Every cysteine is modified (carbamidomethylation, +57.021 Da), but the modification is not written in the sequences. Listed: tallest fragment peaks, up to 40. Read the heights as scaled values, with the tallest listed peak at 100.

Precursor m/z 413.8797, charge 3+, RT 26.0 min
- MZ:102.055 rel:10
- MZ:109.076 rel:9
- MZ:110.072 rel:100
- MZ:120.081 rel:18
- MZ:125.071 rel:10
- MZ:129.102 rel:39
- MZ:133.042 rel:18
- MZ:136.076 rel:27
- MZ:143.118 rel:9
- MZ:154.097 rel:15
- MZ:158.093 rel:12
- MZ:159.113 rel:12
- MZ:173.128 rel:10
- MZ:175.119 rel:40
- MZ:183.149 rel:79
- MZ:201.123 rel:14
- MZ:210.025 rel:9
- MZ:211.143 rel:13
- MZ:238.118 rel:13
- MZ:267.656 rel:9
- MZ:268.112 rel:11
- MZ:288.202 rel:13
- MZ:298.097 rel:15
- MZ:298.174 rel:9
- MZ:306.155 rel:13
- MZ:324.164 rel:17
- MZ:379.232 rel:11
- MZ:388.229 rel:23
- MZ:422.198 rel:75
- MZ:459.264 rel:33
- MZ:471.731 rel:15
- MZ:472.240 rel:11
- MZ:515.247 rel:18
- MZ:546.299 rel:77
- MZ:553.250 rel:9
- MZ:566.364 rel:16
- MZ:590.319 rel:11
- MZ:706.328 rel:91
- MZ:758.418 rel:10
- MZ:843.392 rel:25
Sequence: PISVHCSAGVGR, 0.99
PTMs: only the fixed ones | Elemental formula: C51H86N18O16S | Theoretical neutral mass: 1238.6190 Da | Mass error: -1.4 ppm | Matched intensity: 74% | Bonds covered: 8 of 11 | Termini: one end was not made by the enzyme | Order taken from the database: P1-I2, G9-G11
Fragment matches: imm H 110.072; y7 706.328; a2 183.149; y6 546.299; y8^2+ 422.198; y1 175.119; y5 459.264; y8 843.392; y4 388.229; imm C(cam) 133.042; y10^2+ 515.247; int. SVH 324.164; y9^2+ 471.731; int. HC 298.097; int. IS 201.123; b2 211.143; int. SVH-18 306.155; y1-17 158.093; b4-18 379.232; int. IS-28 173.128; b3 298.174; b5^2+ 267.656

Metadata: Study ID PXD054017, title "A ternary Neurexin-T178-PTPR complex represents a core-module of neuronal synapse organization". Species in the dataset: Mus musculus and Rattus norvegicus. Proteolysis was carried out with trypsin.